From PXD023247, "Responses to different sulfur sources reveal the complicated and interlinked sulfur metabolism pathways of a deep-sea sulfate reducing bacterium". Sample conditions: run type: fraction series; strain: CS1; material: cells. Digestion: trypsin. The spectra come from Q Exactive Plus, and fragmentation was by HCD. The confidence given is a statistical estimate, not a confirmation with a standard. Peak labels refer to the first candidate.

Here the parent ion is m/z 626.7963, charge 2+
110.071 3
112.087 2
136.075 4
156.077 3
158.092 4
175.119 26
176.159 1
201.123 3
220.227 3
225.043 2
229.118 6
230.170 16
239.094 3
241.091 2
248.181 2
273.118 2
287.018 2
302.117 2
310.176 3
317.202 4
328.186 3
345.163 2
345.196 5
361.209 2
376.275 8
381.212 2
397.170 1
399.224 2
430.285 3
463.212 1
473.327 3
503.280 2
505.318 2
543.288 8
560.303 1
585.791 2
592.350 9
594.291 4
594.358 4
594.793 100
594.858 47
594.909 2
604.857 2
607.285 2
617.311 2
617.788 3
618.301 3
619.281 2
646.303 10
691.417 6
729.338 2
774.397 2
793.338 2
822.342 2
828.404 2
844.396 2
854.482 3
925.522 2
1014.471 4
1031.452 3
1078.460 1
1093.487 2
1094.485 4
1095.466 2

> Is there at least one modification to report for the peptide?
Yes. On the peptide: a TMT 6/10/11-plex tag on the N-terminus and oxidation on M4.

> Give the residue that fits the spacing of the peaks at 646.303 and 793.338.
Taking the difference yields 147.035, in agreement with methionine (M) with oxidation, residue mass 147.035.

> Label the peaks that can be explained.
175.119 (y1 +R), 607.285 (y5), 345.196 (b1 +(+229.16)-D), 646.303 (b3 +WD), 793.338 (b4 +M(+15.99)), 1078.460 (b7 +VAD), 158.092 (y1-NH3), 273.118 (y2-NH3), 543.288 (y5-CH4SO), 844.396 (y7-CH4SO), 729.338 (b4-CH4SO), 828.404 (b5-CH4SO), 1014.471 (b7-CH4SO), 317.202 (a1), 503.280 (a2), 594.793 (precursor-CH4SO 2+), 617.788 (precursor-H2O 2+), 112.087 (immonium R-NH3), 230.170 (tag ion)

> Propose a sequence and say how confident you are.
(+229.16)-DWDM(+15.99)VADR, probability 95%

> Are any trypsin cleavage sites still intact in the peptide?
Zero missed sites.

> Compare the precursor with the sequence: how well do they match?
Taking 626.7951 as the calculated m/z, the error equals +1.9 ppm.